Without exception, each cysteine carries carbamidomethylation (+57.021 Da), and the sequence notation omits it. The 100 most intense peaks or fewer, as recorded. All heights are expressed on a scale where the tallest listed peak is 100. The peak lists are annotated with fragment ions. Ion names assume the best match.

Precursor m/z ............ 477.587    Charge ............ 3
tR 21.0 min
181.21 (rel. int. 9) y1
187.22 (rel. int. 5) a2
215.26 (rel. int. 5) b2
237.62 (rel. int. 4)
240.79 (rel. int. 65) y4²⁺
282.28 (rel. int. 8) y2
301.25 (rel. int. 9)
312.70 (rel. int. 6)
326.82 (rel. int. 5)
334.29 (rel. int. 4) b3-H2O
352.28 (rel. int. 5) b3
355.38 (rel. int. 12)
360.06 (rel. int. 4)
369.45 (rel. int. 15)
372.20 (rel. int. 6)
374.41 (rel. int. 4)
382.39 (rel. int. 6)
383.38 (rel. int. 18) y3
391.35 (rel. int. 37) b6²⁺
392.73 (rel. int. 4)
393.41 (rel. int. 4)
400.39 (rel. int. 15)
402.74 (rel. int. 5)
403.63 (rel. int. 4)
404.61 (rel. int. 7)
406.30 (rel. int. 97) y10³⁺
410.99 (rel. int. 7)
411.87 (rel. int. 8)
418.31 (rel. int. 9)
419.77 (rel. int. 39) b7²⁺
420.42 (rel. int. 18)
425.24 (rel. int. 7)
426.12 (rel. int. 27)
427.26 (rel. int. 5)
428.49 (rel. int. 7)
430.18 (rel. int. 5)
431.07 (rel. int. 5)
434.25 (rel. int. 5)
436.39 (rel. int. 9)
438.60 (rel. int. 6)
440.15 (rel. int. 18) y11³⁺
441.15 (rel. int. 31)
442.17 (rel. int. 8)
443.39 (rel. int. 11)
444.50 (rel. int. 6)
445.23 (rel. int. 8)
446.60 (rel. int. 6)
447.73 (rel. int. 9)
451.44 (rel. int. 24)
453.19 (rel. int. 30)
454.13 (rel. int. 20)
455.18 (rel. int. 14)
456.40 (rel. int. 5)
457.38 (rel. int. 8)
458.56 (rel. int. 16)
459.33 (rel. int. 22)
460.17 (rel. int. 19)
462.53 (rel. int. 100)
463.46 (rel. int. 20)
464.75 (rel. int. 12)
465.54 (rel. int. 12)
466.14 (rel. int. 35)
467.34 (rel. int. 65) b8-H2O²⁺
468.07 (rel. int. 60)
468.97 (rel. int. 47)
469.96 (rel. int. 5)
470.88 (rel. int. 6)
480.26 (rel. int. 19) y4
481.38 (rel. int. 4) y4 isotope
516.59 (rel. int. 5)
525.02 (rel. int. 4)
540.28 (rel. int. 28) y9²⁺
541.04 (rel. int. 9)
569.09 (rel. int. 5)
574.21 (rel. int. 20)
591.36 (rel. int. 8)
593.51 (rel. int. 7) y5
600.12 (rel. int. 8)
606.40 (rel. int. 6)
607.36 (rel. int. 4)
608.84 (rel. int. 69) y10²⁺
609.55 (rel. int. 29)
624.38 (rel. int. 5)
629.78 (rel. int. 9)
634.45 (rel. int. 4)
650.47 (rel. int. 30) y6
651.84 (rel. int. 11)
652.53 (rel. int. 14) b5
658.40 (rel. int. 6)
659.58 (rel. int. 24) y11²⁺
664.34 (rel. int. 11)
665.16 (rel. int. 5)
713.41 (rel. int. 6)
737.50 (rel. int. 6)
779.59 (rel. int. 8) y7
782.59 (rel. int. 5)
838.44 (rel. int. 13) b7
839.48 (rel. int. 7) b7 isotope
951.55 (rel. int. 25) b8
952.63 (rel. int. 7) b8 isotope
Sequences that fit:
  LTHYHEGLPTTR[Label:13C(6)] 0.99
Monoisotopic mass: 1429.7409 Da
Matched intensity: 40%
Bond coverage: 10 of 11
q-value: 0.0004
Protein match: Multifunctional procollagen lysine hydroxylase and glycosyltransferase LH3 (Plod3, Q9R0E1)
Location: 718-729
Organism: Mus musculus
Stretches of unproven order: Y4-H5

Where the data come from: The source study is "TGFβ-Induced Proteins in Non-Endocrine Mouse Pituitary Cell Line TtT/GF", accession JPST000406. Sample from Mus musculus. Experimental condition: strain: TtT/GF; material: cultured cells; silac mix: vehicle (light) and SB431542 TGFβ receptor I inhibitor (heavy); fraction: fraction 21. The proteins underwent trypsin digestion. The experiment used LTQ Orbitrap as its mass spectrometer. MS2 resolution: low (0.5 m/z tolerance).